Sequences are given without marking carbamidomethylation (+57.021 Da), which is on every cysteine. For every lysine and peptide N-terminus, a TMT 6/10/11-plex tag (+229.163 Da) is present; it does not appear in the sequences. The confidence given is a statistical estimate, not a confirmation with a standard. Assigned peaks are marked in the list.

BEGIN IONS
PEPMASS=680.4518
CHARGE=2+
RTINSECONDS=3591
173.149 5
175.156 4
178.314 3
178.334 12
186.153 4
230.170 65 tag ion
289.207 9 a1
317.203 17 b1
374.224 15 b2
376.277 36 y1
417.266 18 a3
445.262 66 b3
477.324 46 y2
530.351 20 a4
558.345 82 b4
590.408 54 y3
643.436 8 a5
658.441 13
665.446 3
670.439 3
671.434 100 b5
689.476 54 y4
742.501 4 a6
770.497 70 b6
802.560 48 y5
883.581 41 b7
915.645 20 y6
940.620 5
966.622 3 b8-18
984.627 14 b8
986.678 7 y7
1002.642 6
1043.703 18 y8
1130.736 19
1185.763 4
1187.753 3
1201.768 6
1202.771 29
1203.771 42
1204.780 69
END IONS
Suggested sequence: SGAIIVLTK, probability 99%
Modifications: only the fixed ones | Molecular formula: C57[13C]8H116N12[15N]2O16 | Calculated mass: 1358.8903 Da | Intensity explained: 78% | Backbone bonds with an ion: 8 of 8 | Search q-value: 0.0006 | Protein: Pyruvate kinase PKM (PKM, P14618) | Location: 425-433 | Taxon: Homo sapiens | Measured neutral mass: 1358.889 Da

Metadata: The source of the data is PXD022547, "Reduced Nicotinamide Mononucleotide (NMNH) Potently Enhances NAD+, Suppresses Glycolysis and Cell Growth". organism=Homo sapiens. The sample: material: cultured cells. enzyme=trypsin. Acquisition details: instrument Orbitrap Fusion Lumos, fragmentation HCD.